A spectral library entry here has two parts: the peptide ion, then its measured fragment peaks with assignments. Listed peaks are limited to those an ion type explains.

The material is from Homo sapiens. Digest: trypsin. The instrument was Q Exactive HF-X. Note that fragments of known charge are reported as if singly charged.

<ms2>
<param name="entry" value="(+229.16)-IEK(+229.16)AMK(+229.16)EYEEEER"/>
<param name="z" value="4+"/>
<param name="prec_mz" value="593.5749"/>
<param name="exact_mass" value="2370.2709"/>
<mass_to_charge>230.171 175.120 136.076 304.163 1939.089 102.055 343.255 158.093 854.356 112.087 433.206 472.298 562.249 315.260 900.594</mass_to_charge>
<rel_int>100 71 69 60 47 13 13 10 8 8 7 7 6 6 6</rel_int>
<label>"intact tag" "y1" "imm(Y)" "y2" "b10" "imm(E)" "b1" "y1-NH3" "y6" "imm(R-NH3)" "y3" "b2" "y4" "a1" "b4"</label>
</ms2>
Confidence: very high

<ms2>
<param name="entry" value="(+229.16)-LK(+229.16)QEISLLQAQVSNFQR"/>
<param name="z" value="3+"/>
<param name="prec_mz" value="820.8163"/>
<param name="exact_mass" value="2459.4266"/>
<mass_to_charge>230.171 1157.734 957.617 120.081 1270.819 175.120 1070.701 949.489 929.622 1139.724 1077.547 1511.963 1383.906 101.071 1242.825 102.055 651.323 878.451 1190.633 1252.809 1129.740 750.391 1042.706 343.256 828.574 201.124 1390.751 1583.005 1060.523 158.093 200.104</mass_to_charge>
<rel_int>100 61 48 33 31 28 24 18 16 15 15 14 14 13 12 10 10 9 9 9 9 9 8 8 7 7 7 6 6 6 5</rel_int>
<label>"intact tag" "b6" "b4" "imm(F)" "b7" "y1" "b5" "y8" "a4" "b6-H2O" "y9" "b9" "b8" "imm(Q)" "a7" "imm(E)" "y5" "y7" "y10" "b7-H2O" "a6" "y6" "a5" "b1" "b3" "int(IS)" "y12" "b10" "y9-NH3" "y1-NH3" "int(QA)"</label>
</ms2>
Confidence: very high